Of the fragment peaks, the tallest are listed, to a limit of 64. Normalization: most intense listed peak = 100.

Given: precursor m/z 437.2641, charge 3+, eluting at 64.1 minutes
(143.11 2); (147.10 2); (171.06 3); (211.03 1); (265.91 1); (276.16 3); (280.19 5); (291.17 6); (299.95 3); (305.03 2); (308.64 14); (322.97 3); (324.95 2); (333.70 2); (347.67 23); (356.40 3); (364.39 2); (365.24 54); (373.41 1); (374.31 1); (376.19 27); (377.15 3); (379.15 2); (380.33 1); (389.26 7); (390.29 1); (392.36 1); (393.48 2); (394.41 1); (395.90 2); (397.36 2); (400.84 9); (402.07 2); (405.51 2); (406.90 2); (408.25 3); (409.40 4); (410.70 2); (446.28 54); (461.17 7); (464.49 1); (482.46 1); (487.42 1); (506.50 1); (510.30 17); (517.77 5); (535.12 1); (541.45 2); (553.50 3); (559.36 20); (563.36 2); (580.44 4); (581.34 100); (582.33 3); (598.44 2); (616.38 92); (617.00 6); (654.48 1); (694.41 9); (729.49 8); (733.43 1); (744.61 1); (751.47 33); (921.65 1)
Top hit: PIEGLALGLGLEK, high
Modifications: none; Chemical formula: C60H104N14O18; Calculated mass: 1308.7653 Da; Precursor mass error: +3.9 ppm; Intensity explained: 84%; Backbone bonds with an ion: 7 of 12; Order taken from the database: P1-L5, E12-K13
Ion assignments:
(143.11 2) unassigned; (147.10 2) unassigned; (171.06 3) unassigned; (211.03 1) unassigned; (265.91 1) unassigned; (276.16 3) y2; (280.19 5) y5 2+; (291.17 6) b6 2+; (299.95 3) unassigned; (305.03 2) unassigned; (308.64 14) y6 2+; (322.97 3) unassigned; (324.95 2) unassigned; (333.70 2) unassigned; (347.67 23) b7 2+; (356.40 3) y7-H2O 2+; (364.39 2) unassigned; (365.24 54) y7 2+; (373.41 1) unassigned; (374.31 1) unassigned; (376.19 27) b8 2+; (377.15 3) unassigned; (379.15 2) unassigned; (380.33 1) unassigned; (389.26 7) y3; (390.29 1) y3 isotope; (392.36 1) unassigned; (393.48 2) unassigned; (394.41 1) unassigned; (395.90 2) unassigned; (397.36 2) unassigned; (400.84 9) y8 2+; (402.07 2) unassigned; (405.51 2) unassigned; (406.90 2) unassigned; (408.25 3) unassigned; (409.40 4) unassigned; (410.70 2) unassigned; (446.28 54) y4; (461.17 7) unassigned; (464.49 1) unassigned; (482.46 1) unassigned; (487.42 1) unassigned; (506.50 1) unassigned; (510.30 17) b5; (517.77 5) b11 2+; (535.12 1) unassigned; (541.45 2) unassigned; (553.50 3) unassigned; (559.36 20) y5; (563.36 2) b6-H2O; (580.44 4) unassigned; (581.34 100) b6; (582.33 3) unassigned; (598.44 2) unassigned; (616.38 92) y6; (617.00 6) unassigned; (654.48 1) unassigned; (694.41 9) b7; (729.49 8) y7; (733.43 1) unassigned; (744.61 1) unassigned; (751.47 33) b8; (921.65 1) unassigned

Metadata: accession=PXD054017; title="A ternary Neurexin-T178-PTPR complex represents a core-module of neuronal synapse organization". The study covers Mus musculus and Rattus norvegicus. Recorded for this sample: material: brain membrane fraction; treatment: affinity purification with anti-CAC1E; method: Orbitrap Elite, CID top10. The protease here was trypsin. Fragmentation used: CID. Low-resolution MS/MS; allow 0.5 m/z on fragment masses.